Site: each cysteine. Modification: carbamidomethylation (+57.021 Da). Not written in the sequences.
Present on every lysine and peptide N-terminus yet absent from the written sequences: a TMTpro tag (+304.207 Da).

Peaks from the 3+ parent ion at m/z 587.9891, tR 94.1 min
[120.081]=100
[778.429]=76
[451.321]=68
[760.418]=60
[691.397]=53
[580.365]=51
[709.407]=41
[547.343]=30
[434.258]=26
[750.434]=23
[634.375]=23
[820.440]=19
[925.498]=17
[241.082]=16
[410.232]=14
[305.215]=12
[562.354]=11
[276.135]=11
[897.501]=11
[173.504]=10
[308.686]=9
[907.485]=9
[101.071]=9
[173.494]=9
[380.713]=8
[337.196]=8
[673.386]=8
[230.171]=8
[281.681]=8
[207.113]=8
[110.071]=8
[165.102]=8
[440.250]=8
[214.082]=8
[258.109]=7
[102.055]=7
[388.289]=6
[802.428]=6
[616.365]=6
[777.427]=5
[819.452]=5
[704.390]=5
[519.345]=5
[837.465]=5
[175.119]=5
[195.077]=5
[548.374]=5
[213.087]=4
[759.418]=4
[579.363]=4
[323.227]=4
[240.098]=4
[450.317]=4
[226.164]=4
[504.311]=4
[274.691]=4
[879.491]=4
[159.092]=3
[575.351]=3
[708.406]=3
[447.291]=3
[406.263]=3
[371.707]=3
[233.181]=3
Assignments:
451.32	y1
226.16	y1++
580.37	y2
709.41	y3
837.47	y4
434.26	b1
547.34	b2
634.38	b3
691.40	b4
778.43	b5
925.50	b6
562.35	y2-H2O
281.68	y2-H2O++
819.45	y4-H2O
820.44	y4-NH3
410.23	y4-H2O++
616.37	b3-H2O
673.39	b4-H2O
760.42	b5-H2O
907.49	b6-H2O
406.26	a1
519.35	a2
750.43	a5
897.50	a6
240.10	internal-QE-H2O
258.11	internal-QE
276.14	internal-FQ
101.07	imm. Q
102.06	imm. E
120.08	imm. F
305.22	intact tag
Ranked matches:
- ELSGSFQEEK 99%
Molecular formula: C65[13C]14H126N14[15N]4O26
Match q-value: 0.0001
Source protein: Autophagy-related protein 2 homolog B (Atg2b, Q80XK6)
Location: 809-818
Order taken from the database: none

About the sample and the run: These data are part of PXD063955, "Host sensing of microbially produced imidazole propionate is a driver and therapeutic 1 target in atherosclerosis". Sample: Mus musculus. The peptides come from proteins digested with trypsin. Spectra were recorded on Orbitrap Fusion using HCD fragmentation.